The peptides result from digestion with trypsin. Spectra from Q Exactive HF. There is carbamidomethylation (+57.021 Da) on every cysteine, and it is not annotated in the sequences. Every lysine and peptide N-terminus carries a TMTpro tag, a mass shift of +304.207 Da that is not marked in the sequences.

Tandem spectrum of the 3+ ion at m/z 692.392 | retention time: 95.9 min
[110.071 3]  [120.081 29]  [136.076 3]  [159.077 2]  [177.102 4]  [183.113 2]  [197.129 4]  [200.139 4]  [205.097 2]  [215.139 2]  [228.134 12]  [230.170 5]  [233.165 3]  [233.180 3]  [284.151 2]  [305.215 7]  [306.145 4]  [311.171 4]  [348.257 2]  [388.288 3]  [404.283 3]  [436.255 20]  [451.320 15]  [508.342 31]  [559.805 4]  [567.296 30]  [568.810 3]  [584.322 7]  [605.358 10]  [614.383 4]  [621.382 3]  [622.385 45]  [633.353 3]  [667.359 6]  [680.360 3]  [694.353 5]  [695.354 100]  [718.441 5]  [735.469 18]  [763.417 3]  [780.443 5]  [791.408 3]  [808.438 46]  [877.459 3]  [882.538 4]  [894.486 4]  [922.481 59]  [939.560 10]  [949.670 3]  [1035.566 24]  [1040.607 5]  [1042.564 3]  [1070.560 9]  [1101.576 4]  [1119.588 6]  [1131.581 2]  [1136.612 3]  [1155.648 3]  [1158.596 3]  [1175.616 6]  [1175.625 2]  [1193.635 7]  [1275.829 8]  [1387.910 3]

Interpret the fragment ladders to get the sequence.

Precursor (3+) at m/z 692.392: neutral mass 2074.154 Da.

The y ions, taken from the C-terminus, build up from water plus a proton (19.018):
y1 451.320: +432.302 = K(+304.21)
y2 508.342: +57.022 = G
y3 622.385: +114.043 = N
y4 735.469: +113.084 = L/I
y5 882.538: +147.069 = F
y6 939.560: +57.022 = G
y7 1040.607: +101.047 = T
The last y ion falls 1034.55 short of MH+, which corresponds to an open gap

The b ladder begins at 1.007 (a proton) and is read from the N-terminus:
b1 436.255: +435.248 = M with the terminal +304.21
b2 567.296: +131.041 = M
b3 695.354: +128.058 = Q
b4 808.438: +113.084 = L/I
b5 922.481: +114.043 = N
b6 1035.566: +113.085 = L/I
b7 1136.612: +101.046 = T
b8 1193.635: +57.023 = G

MMQINLTGFLNGK matches; calculated mass 2074.156 Da. The ladders do not distinguish L from I.

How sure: 99%
Fragment annotation: y1 +K 451.320, y2 +G 508.342, y3 +N 622.385, y4 +L 735.469, y5 +F 882.538, y6 +G 939.560, y7 +T 1040.607, b1 +M 436.255, b2 +M 567.296, b3 +Q 695.354, b4 +I 808.438, b5 +N 922.481, b6 +L 1035.566, b7 +T 1136.612, b8 +G 1193.635, y3-NH3 605.358, y4-NH3 718.441, b4-NH3 791.408, b7-NH3 1119.588, b8-H2O 1175.625, a3 667.359, a4 780.443, a5 894.486, internal-TG 159.077, internal-GF-CO 177.102, internal-LT-H2O 197.129, internal-IN-CO 200.139, internal-GF 205.097, internal-LT 215.139, internal-IN 228.134, internal-TGF 306.145, immonium F 120.081, tag ion 305.215